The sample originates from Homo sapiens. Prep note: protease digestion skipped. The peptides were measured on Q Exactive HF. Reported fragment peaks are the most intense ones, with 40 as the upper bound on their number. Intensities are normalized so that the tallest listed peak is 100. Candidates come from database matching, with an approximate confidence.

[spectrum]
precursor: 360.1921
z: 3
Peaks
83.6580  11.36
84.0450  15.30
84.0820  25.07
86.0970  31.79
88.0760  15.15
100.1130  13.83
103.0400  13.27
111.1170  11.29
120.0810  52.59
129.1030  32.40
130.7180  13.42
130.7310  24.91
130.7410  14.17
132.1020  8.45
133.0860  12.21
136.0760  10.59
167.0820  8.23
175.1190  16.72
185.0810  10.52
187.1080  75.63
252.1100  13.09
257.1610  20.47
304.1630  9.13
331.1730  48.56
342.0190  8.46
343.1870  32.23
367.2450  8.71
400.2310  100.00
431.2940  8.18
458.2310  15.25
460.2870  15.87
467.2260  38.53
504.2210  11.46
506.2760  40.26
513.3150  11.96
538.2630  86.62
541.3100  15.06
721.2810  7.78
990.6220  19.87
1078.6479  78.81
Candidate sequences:
#1 SRSPIAYER	0.99
Mods: none
Chemical formula: C46H75N15O15
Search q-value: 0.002
Protein: DDB1- and CUL4-associated factor 17 (DCAF17, Q5H9S7)
Residues: 55-63
Measured neutral mass: 1077.554 Da
Assigned peaks:
84.0450	imm(E-H2O)
86.0970	imm(L/I)
136.0760	imm(Y)
175.1190	y1
304.1630	y2
331.1730	b3
467.2260	y3
513.3150	a5
538.2630	y4
541.3100	b5